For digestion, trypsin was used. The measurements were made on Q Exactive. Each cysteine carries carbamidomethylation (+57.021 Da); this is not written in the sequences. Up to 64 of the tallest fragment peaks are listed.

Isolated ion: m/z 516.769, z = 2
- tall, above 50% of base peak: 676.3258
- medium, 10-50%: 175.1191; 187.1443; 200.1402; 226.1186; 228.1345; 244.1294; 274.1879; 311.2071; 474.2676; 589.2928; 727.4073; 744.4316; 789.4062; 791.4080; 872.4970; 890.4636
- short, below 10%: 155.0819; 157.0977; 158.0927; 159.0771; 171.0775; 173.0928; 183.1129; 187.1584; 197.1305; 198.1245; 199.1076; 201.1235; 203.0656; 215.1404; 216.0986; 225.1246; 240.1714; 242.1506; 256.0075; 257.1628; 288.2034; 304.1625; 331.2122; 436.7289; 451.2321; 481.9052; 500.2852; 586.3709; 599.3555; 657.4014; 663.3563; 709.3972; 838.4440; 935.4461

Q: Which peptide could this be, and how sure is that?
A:
- AATLSDAEVR - confident, 99%

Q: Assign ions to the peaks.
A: 155.0819 internal AT-H2O | 158.0927 y1-NH3 | 173.0928 internal AT | 175.1191 y1 | 183.1129 internal LS-H2O | 187.1443 internal TL-CO | 197.1305 internal TL-H2O | 201.1235 internal LS | 203.0656 internal SD | 215.1404 internal TL | 226.1186 b3-H2O | 244.1294 b3 | 257.1628 y2-NH3 | 274.1879 y2 | 436.7289 y8-H2O²⁺ | 474.2676 y4 | 589.2928 y5 | 676.3258 y6 | 789.4062 y7 | 890.4636 y8

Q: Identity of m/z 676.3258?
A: Assignment for m/z 676.3258: y6, i.e. the last 6 residues (SDAEVR), charge 1+.

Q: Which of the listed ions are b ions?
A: b3.